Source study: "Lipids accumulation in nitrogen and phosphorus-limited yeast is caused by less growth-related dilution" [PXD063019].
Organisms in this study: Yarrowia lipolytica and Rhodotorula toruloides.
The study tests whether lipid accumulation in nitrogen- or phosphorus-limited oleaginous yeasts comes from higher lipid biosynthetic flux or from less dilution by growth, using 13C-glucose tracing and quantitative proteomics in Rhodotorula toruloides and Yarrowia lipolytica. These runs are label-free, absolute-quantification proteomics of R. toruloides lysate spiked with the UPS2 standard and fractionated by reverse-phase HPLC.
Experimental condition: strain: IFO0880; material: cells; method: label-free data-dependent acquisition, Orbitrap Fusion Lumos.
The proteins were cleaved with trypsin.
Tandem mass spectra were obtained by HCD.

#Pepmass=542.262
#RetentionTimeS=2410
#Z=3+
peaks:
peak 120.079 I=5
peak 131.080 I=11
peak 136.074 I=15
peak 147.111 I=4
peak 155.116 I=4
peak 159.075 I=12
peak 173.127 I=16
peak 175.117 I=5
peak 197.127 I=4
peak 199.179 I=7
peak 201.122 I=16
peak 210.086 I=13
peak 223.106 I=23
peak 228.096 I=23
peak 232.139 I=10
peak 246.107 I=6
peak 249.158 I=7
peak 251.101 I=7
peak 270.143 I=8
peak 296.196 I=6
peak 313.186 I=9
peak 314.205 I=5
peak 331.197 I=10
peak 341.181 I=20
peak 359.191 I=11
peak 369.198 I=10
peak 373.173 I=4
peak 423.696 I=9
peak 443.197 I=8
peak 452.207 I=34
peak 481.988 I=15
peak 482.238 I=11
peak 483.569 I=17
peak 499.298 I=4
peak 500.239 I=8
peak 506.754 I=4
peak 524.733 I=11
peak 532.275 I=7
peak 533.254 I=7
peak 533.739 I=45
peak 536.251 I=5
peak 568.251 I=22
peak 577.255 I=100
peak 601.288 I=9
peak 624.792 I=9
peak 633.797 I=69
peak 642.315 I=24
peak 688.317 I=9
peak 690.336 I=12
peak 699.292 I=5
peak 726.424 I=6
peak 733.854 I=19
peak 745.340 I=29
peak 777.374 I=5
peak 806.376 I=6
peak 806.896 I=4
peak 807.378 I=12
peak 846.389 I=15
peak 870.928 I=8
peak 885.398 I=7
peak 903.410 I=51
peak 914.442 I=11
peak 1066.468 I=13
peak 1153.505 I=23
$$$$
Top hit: ASSLISYGTGSTMHGR
How sure: high
PTMs: none | Calculated mass: 1623.7675 Da | Matched intensity: 78% | Cleavages seen: 15 of 15 | From protein: serine C-palmitoyltransferase (FGENESH: predicted gene_10.103, A0A0K3CLU2) | Measured neutral mass: 1623.764 Da | Order not shown by the fragments: none
Explained peaks: 131.080 is a2, 136.074 is immonium Y, 159.075 is b2, 173.127 is int. SL-CO, 175.117 is y1, 201.122 is int. SL, 223.106 is int. SY-CO, 228.096 is b3-H2O, 232.139 is y2, 246.107 is b3, 251.101 is int. SY, 296.196 is int. SLI-H2O, 314.205 is int. SLI, 331.197 is a4, 341.181 is b4-H2O, 359.191 is b4, 369.198 is y3, 373.173 is y7 2+, 423.696 is y8 2+, 443.197 is y9-H2O 2+, 452.207 is y9 2+, 500.239 is y4, 524.733 is y10-H2O 2+, 533.739 is y10 2+, 536.251 is parent-H2O 3+, 568.251 is y11-H2O 2+, 577.255 is y11 2+, 601.288 is y5, 624.792 is y12-H2O 2+, 633.797 is y12 2+, 688.317 is y6, 690.336 is y13 2+, 733.854 is y14 2+, 745.340 is y7, 777.374 is y15 2+, 846.389 is y8, 885.398 is y9-H2O, 903.410 is y9, 1066.468 is y10, 1153.505 is y11